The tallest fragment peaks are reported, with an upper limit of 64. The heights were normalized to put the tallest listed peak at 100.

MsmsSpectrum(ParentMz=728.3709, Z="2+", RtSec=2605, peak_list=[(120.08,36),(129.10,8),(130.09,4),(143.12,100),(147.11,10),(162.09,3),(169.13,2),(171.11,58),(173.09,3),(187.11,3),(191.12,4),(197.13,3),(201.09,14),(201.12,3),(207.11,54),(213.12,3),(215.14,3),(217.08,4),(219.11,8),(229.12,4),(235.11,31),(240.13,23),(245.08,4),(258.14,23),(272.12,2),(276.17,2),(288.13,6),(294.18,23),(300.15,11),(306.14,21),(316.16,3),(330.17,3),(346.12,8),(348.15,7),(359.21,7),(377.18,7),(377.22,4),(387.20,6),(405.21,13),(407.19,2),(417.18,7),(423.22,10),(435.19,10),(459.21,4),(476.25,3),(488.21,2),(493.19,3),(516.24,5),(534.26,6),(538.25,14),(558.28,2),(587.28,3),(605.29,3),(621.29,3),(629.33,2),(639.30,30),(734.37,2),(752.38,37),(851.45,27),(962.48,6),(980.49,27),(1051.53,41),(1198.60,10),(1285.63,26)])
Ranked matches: {"AVSFAEVLTDEFK": "99%"}
Molecular formula: C67H102N14O22
Theoretical neutral mass: 1454.7293 Da
Backbone bonds with an ion: 11 of 12
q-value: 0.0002
Protein: Serine hydroxymethyltransferase (glyA, A3DEB1)
Organism: Acetivibrio thermocellus
Measured neutral mass: 1454.727 Da
Residues whose order the peaks leave open: A1-V2
Assignments: 147.11: y1; 294.18: y2; 423.22: y3; 538.25: y4; 639.30: y5; 752.38: y6; 851.45: y7; 980.49: y8; 1051.53: y9; 1198.60: y10; 1285.63: y11; 171.11: b2; 258.14: b3; 405.21: b4; 476.25: b5; 605.29: b6; 129.10: y1-18; 130.09: y1-17; 276.17: y2-18; 621.29: y5-18; 734.37: y6-18; 962.48: y8-18; 240.13: b3-18; 387.20: b4-18; 587.28: b6-18; 143.12: a2; 377.22: a4; 173.09: int. AE-28; 187.11: int. VS; 191.12: int. FA-28; 197.13: int. LT-18; 201.09: int. AE; 201.12: int. EV-28; 207.11: int. SF-28; 215.14: int. LT; 217.08: int. TD; 219.11: int. FA; 229.12: int. EV; 235.11: int. SF; 245.08: int. DE; 288.13: int. SFA-18; 300.15: int. AEV; 306.14: int. SFA; 330.17: int. LTD; 346.12: int. TDE; 348.15: int. FAE; 435.19: int. SFAE; 459.21: int. LTDE; 493.19: int. TDEF; 120.08: immonium F

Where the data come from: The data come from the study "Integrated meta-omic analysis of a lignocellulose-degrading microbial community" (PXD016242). A cellulose-degrading, methane-producing microbial consortium (SEM1b) enriched from a biogas reactor was grown on spruce cellulose and sampled over its life cycle at eight time points in triplicate flasks. Metaproteomics, with metatranscriptomics and metabolomics, was used to estimate absolute protein and RNA levels and protein-to-RNA ratios per population over time. Conditions of this sample: organism: SEM1b microbial consortium (Ruminiclostridium thermocellum, Coprothermobacter proteolyticus, Methanothermobacter thermautotrophicus and others); material: cells from culture; medium: spruce cellulose medium; time: 18 h. Proteins were proteolysed with trypsin. Spectra from Q Exactive, fragmentation method HCD.